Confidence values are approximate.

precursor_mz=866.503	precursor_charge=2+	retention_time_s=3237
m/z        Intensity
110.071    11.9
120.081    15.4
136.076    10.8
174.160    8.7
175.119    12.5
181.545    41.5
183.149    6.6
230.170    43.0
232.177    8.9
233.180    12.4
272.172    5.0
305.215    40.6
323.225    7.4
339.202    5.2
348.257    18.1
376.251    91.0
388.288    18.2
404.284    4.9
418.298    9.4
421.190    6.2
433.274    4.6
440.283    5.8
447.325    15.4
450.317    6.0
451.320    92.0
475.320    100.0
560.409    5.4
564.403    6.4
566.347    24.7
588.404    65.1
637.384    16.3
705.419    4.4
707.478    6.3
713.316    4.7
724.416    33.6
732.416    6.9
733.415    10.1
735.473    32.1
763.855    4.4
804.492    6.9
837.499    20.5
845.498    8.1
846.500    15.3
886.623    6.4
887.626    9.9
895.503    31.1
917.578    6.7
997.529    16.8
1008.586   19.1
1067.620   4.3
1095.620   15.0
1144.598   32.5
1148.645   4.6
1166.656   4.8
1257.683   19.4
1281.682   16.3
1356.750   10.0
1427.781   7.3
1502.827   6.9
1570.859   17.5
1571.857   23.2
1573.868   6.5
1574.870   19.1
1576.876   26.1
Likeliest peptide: (+304.21)-AVIFC(+57.02)LSADK(+304.21)
Estimated confidence: 99%
Modifications: a TMTpro tag on the N-terminus, carbamidomethylation on C5 and a TMTpro tag on K10; Molecular formula: C66[13C]14H132N14[15N]4O21S; Theoretical neutral mass: 1730.9886 Da; Share of listed intensity explained: 64%; Bonds covered: 9 of 9; Organism: Mus musculus; Measured neutral mass: 1730.991 Da
Assignments: 451.320 y(1); 566.347 y(2); 637.384 y(3); 724.416 y(4); 837.499 y(5); 997.529 y(6); 1144.598 y(7); 1257.683 y(8); 1356.750 y(9); 376.251 b(1); 475.320 b(2); 588.404 b(3); 735.473 b(4); 895.503 b(5); 1008.586 b(6); 1095.620 b(7); 1166.656 b(8); 1281.682 b(9); 1148.645 b(8)-H2O; 348.257 a(1); 447.325 a(2); 560.409 a(3); 707.478 a(4); 1067.620 a(7); 421.190 int IFC(+57.02); 120.081 imm. F; 305.215 intact tag

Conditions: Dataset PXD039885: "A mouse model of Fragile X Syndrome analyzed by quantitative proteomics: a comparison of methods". The sample material stems from Mus musculus. Experimental condition: material: cerebellum; tmt mix: wild type and Fmr1 knockout. Proteolytic enzyme: trypsin. Instrument used: Orbitrap Eclipse. Fragmentation used: HCD.